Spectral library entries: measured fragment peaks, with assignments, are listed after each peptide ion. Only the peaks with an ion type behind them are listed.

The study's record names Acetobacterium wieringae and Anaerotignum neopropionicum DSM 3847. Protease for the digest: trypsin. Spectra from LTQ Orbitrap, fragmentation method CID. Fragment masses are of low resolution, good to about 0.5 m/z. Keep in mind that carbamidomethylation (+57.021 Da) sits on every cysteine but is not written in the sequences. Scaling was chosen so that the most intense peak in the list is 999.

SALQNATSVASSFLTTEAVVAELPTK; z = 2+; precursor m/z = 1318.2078
440.3 26 y4-H2O
458.3 113 y4
568.1 42 b6-NH3
587.1 32 y5
658.4 171 y6
757.4 127 y7
854.3 129 b9-H2O
856.4 87 y8
872.2 90 b9
873.4 50 b9 isotope
925.4 115 b10-H2O
927.6 137 y9
1030.3 63 b11
1056.6 127 y10
1099.6 58 b12-H2O
1117.3 31 b12
1157.5 224 y11
1158.5 27 y11 isotope
1239.2 27 y24^2
1246.4 171 b13-H2O
1247.3 29 b13-H2O isotope
1258.7 423 y12
1259.5 24 y12 isotope
1353.7 43 y13-H2O
1359.6 173 b14-H2O
1371.4 295 y13
1377.6 84 b14
1460.6 53 b15-H2O
1478.6 146 b15
1518.8 336 y14
1519.8 25 y14 isotope
1562.8 26 b16-NH3
1605.7 359 y15
1674.9 32 y16-H2O
1692.8 595 y16
1693.8 106 y16 isotope
1745.9 55 y17-H2O
1763.8 999 y17
1764.9 170 y17 isotope
1860.7 120 b19-H2O
1863.0 197 y18
1878.7 242 b19
1879.7 26 b19 isotope
1950.0 254 y19
1950.9 51 y19 isotope
1959.9 115 b20-H2O
Probability: 90%

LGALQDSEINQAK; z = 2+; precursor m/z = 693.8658
218.1 50 y2
242.1 102 b3
327.4 166 a4
346.2 71 y3
443.2 41 y4-NH3
455.3 56 a5
460.3 331 y4
483.2 87 b5
573.3 240 y5
574.4 34 y5 isotope
580.4 73 b6-H2O
598.3 121 b6
771.3 36 y7-H2O
789.5 495 y7
790.7 102 y7 isotope
814.4 52 b8
904.5 999 y8
905.6 146 y8 isotope
927.3 138 b9
928.4 66 b9 isotope
1014.4 95 y9-H2O
1032.5 891 y9
1033.4 131 y9 isotope
1041.4 72 b10
1145.7 97 y10
1169.7 146 b11
1240.6 42 b12
Probability: 99%

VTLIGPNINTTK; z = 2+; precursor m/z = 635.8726
296.1 88 b3-H2O
399.3 88 a4
427.2 121 b4
456.2 39 a5
466.3 53 b5-H2O
479.4 40 y9^2
484.2 100 b5
535.8 216 y10^2
586.3 27 y11^2
626.9 160 precursor-H2O^2
787.5 500 y7
808.4 49 b8
844.4 999 y8
957.5 265 y9
1070.7 54 y10
Probability: 99%

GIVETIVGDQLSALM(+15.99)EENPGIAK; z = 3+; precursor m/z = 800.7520
399.2 54 b4
485.4 340 y5
559.3 104 y10^2
563.3 56 b11^2
597.8 146 b12-H2O^2
613.1 238 b6
638.2 129 y12^2
684.3 53 a7
694.4 244 b7-H2O
695.2 45 b7-H2O isotope
712.2 389 b7
728.4 129 y7
758.8 49 y14^2
763.4 54 b15-H2O^2
772.4 203 b15^2
844.8 630 y16^2
857.5 157 y8
858.5 72 y8 isotope
892.3 59 b17-H2O^2
894.5 999 y17^2
901.4 75 b17^2
949.5 85 b18-H2O^2
951.2 185 y18^2
958.3 228 b18^2
1001.5 147 y19^2
1004.3 145 y9
1035.6 100 b20^2
1065.9 165 y20^2
1083.0 216 b21-H2O^2
1091.8 651 b21^2
1117.3 74 y10
1125.5 167 b11
1127.1 441 b22^2
1194.5 61 b12-H2O
1283.5 78 b13
1378.6 77 b14-H2O
1396.7 70 b14
1916.0 96 b18
Probability: 99%

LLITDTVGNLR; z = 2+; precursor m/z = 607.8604
199.2 100 a2
227.0 235 b2
288.4 103 y2
402.3 174 y3
413.4 24 a4
441.4 82 b4
442.2 123 y4-NH3
443.2 16 y4-NH3 isotope
459.4 769 y4
485.8 130 y9-H2O^2
494.8 269 y9^2
538.3 41 b5-H2O
556.3 97 b5
558.5 243 y5
599.1 529 precursor-H2O^2
657.3 80 b6
659.4 254 y6
756.4 235 b7
774.5 442 y7
795.5 42 b8-H2O
813.5 73 b8
875.4 999 y8
909.5 26 b9-H2O
910.5 36 b9-NH3
927.4 120 b9
970.6 46 y9-H2O
988.6 747 y9
Probability: 99%